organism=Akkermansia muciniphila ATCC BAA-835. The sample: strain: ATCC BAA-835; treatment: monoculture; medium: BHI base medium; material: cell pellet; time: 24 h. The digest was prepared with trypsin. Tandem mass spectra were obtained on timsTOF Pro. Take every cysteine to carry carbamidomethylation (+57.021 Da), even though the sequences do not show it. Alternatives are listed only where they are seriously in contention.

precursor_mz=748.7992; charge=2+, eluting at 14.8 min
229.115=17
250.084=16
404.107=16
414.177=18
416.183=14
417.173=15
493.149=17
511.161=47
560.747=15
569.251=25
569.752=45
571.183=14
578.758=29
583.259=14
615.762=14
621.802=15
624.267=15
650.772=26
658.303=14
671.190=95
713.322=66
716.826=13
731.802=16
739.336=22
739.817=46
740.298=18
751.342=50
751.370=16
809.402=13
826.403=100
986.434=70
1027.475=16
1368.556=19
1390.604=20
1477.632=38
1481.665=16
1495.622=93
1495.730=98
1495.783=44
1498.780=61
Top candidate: EFHEGLICCTAC, fairly high
Modified residues: only the fixed ones
Calculated monoisotopic mass: 1495.5894 Da
Matched intensity: 35%
Protein match: DNA polymerase III subunit alpha (Amuc_0374, B2UNA1)
Protein positions: 147-158
Protein's organism: Akkermansia muciniphila
Neutral mass: 1495.584 Da
Ions assigned:
250.084	y2
414.177	b3
493.149	y4-H2O
511.161	y4
650.772	b11-H2O(2+)
671.190	y5
713.322	b6
826.403	b7
986.434	b8